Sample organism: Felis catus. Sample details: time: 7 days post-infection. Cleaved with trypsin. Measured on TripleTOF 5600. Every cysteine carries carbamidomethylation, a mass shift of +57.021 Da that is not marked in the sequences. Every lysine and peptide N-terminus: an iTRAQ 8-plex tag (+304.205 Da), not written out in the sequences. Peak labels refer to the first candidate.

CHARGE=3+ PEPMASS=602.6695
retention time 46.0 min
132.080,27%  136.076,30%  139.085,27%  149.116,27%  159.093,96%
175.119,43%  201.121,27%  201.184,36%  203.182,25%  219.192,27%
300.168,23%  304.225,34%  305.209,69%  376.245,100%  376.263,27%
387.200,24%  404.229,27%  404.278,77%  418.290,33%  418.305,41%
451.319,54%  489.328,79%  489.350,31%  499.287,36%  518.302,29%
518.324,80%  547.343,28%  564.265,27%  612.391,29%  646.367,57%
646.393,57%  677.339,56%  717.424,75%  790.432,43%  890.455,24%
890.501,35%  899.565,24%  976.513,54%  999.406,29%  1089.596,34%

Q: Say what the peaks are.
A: 175.12 (y1) | 404.23 (y4) | 564.27 (y5) | 677.34 (y6) | 790.43 (y7) | 976.51 (y8) | 1089.60 (y9) | 404.28 (b1) | 518.32 (b2) | 646.39 (b3) | 717.42 (b4) | 387.20 (y4-NH3) | 159.09 (imm. W)

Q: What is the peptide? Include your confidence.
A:
* VNQAIWLLCTGAR (prob. 99%)